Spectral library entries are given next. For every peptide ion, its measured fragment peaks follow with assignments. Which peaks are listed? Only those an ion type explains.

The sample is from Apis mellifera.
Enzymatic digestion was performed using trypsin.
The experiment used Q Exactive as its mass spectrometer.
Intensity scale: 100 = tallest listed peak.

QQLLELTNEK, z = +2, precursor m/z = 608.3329
129.102 100 y1-H2O
130.086 46 y1-NH3
147.113 89 y1
239.114 35 b2-H2O
240.096 42 b2-NH3
258.145 25 y2-H2O
353.181 58 b3-NH3
390.197 30 y3
491.245 16 y4
599.321 16 prec-H2O^2+
604.330 40 y5
733.371 56 y6
846.451 45 y7
959.535 45 y8
P(correct): 99%

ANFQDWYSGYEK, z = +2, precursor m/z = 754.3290
120.081 100 immonium F
129.102 47 y1-H2O
130.086 13 y1-NH3
136.075 41 immonium Y
147.112 31 y1
158.092 10 a2
169.061 16 b2-NH3
186.087 74 b2
258.143 11 y2-H2O
276.132 12 internal-FQ
308.125 9 internal-YSG
333.154 30 b3
391.161 9 internal-FQD
496.238 35 y4
583.271 97 y5
746.333 47 y6
932.410 45 y7
1047.434 66 y8
P(correct): 99%

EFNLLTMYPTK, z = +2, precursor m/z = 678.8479
120.081 49 immonium F
129.102 62 y1-H2O
130.087 31 y1-NH3
136.075 33 immonium Y
147.113 46 y1
248.160 22 y2
249.123 37 a2
259.109 8 b2-H2O
327.203 8 y3-H2O
345.213 100 y3
373.150 68 b3-H2O
391.160 18 b3
486.233 8 b4-H2O
508.273 40 y4
639.320 8 y5
740.361 45 y6
853.449 45 y7
P(correct): 99%

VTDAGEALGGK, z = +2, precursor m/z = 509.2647
130.087 18 y1-NH3
147.113 25 y1
173.092 39 internal-EA-CO
173.128 49 a2
183.112 12 b2-H2O
187.072 12 internal-DA
189.087 6 internal-TD-CO
201.087 27 internal-EA
201.123 23 b2
204.134 11 y2
217.082 12 internal-TD
228.134 6 internal-LGG
244.092 9 internal-DAG
258.108 24 internal-AGE
261.156 55 y3
288.119 7 internal-TDA
298.139 10 b3-H2O
316.150 6 b3
373.134 8 internal-DAGE
374.240 34 y4
445.277 36 y5
574.318 9 y6
631.341 63 y7
702.378 59 y8
739.368 7 b8-H2O
817.409 100 y9
900.441 7 y10-H2O
918.453 37 y10
P(correct): 99%

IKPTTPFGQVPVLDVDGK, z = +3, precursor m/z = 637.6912
120.081 29 immonium F
129.102 100 y1-H2O
130.086 13 y1-NH3
147.113 15 y1
204.134 33 y2
242.186 11 b2
319.159 22 y3
418.231 22 y4
425.240 37 internal-PVLD
430.206 26 internal-PFGQ
524.309 7 b5-NH3
529.276 10 internal-PFGQV
533.259 23 y5
639.337 14 internal-PVLDVD
646.341 68 y6
745.410 20 y7
970.538 42 b9
P(correct): 99%

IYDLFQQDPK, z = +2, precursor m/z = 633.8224
120.081 25 immonium F
129.102 24 y1-H2O
130.086 10 y1-NH3
136.076 100 immonium Y
147.113 18 y1
201.123 17 internal-DL-CO
226.155 12 y2-H2O
229.118 18 internal-DL
244.091 15 internal-QD
244.165 95 y2
249.159 67 a2
251.102 3 internal-YD-CO
257.125 3 internal-QQ
276.133 23 internal-FQ
277.155 11 b2
279.097 13 internal-YD
359.192 6 y3
372.152 16 internal-QQD
376.187 9 internal-DLF
389.219 3 internal-LFQ
392.181 49 b3
404.193 2 internal-FQQ
470.223 7 y4-NH3
504.243 3 internal-DLFQ
519.219 22 internal-FQQD
597.298 6 y5-H2O
598.286 7 y5-NH3
615.305 14 y5
762.377 48 y6
875.460 28 y7
973.454 3 y8-NH3
990.489 64 y8
1153.546 28 y9
P(correct): 99%